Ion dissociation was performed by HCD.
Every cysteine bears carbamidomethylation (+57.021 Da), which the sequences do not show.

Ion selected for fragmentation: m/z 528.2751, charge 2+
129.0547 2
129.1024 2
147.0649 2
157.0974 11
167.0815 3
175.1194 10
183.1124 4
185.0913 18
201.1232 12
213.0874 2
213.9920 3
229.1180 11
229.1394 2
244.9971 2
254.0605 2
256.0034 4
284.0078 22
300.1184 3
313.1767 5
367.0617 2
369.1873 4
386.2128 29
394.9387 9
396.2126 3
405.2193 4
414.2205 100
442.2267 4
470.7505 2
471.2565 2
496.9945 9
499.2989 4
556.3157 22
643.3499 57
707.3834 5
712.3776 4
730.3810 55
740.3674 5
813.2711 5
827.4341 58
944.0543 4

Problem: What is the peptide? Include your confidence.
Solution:
1. IDPSSGLPNR, confident, 99%

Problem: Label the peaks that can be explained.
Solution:
175.1194  y1
386.2128  y3
499.2989  y4
556.3157  y5
643.3499  y6
730.3810  y7
827.4341  y8
414.2205  y8++
229.1180  b2
369.1873  y3-NH3
313.1767  y6-H2O++
712.3776  y7-H2O
405.2193  y8-H2O++
201.1232  a2
157.0974  PS-CO internal
167.0815  PS-H2O internal
185.0913  PS internal
213.0874  DP internal
300.1184  DPS internal
442.2267  PSSGL internal

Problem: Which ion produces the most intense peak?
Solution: Ion y8++ is the peak at m/z 414.2205: the last 8 residues (PSSGLPNR), charge 2+.